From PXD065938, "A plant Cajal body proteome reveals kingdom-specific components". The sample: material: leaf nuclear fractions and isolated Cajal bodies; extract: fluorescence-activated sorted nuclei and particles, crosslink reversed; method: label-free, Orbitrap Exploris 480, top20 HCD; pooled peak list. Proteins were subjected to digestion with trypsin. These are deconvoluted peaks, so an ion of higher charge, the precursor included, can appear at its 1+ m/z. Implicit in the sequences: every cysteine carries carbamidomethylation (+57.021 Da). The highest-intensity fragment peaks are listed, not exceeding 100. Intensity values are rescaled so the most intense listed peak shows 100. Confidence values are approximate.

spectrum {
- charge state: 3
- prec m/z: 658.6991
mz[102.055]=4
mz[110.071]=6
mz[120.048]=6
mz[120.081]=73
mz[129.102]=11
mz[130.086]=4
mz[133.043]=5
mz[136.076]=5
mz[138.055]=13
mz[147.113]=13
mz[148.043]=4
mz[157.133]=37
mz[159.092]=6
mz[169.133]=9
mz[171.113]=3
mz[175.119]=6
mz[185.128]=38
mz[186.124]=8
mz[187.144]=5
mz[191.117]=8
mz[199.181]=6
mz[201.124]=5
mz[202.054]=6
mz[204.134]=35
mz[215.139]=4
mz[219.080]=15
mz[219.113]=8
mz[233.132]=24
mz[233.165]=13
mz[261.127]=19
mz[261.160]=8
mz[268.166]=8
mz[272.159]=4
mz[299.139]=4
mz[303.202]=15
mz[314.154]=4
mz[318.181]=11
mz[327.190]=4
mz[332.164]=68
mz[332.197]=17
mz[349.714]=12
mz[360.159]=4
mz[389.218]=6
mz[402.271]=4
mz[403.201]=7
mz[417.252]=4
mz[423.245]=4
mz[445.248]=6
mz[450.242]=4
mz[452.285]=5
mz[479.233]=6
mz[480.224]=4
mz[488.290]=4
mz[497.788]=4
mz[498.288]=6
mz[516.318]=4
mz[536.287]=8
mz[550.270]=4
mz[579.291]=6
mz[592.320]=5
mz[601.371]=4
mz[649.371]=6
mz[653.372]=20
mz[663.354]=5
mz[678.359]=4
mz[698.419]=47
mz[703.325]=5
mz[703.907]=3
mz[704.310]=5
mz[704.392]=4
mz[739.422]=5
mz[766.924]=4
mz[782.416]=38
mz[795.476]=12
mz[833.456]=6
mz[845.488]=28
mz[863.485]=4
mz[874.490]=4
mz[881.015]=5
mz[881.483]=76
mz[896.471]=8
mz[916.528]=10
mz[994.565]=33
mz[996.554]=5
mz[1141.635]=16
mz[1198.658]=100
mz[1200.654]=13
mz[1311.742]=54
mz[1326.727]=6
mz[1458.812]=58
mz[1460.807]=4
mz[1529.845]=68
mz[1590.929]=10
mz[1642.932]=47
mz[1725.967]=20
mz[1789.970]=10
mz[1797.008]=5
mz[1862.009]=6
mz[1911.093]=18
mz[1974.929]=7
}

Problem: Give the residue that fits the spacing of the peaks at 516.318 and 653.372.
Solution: The interval measures 137.054 and matches histidine (H), residue mass 137.059.

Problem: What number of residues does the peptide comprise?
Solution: Number of residues: 18.

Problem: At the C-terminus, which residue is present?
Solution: That is lysine (K).

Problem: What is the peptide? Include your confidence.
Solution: LAM[Oxidation]LAFLGFIVQ[Deamidated]HNVVGK
Estimated confidence: high, 99%
Competing matches: none found

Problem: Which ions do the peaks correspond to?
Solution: 110.071 is imm. H, 120.081 is imm. F, 129.102 is y1-H2O, 130.086 is y1-NH3, 147.113 is y1, 157.133 is a2, 171.113 is internal-LG, 185.128 is b2, 186.124 is y2-H2O, 191.117 is internal-AF-CO, 204.134 is y2, 219.080 is internal-AM[Oxidation], 219.113 is internal-AF, 233.132 is internal-M[Oxidation]L-CO, 233.165 is internal-FL-CO, 261.127 is internal-M[Oxidation]L, 261.160 is internal-FL, 268.166 is b3-CH4SO, 303.202 is y3, 314.154 is b3-H2O, 318.181 is internal-FLG, 327.190 is y6²⁺, 332.164 is b3, 332.197 is internal-LAF, 389.218 is internal-AFLG, 402.271 is y4, 403.201 is internal-AM[Oxidation]LA, 417.252 is a4, 445.248 is b4, 452.285 is b5-CH4SO, 479.233 is internal-M[Oxidation]LAF, 497.788 is y9²⁺, 516.318 is y5, 653.372 is y6, 663.354 is b6, 782.416 is y7, 833.456 is b8, 881.483 is y8, 916.528 is b9-CH4SO, 994.565 is y9, 1141.635 is y10, 1198.658 is y11, 1311.742 is y12, 1458.812 is y13, 1529.845 is y14, 1642.932 is y15, 1725.967 is y16-CH4SO, 1789.970 is y16, 1797.008 is y17-CH4SO

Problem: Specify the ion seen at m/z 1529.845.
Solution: Assignment for m/z 1529.845: y14, i.e. the last 14 residues (AFLGFIVQHNVVGK), charge 1+.

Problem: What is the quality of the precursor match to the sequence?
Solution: Theory gives m/z 658.7009; the error is then -2.7 ppm.

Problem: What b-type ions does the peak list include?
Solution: b2, b3, b4, b6 and b8.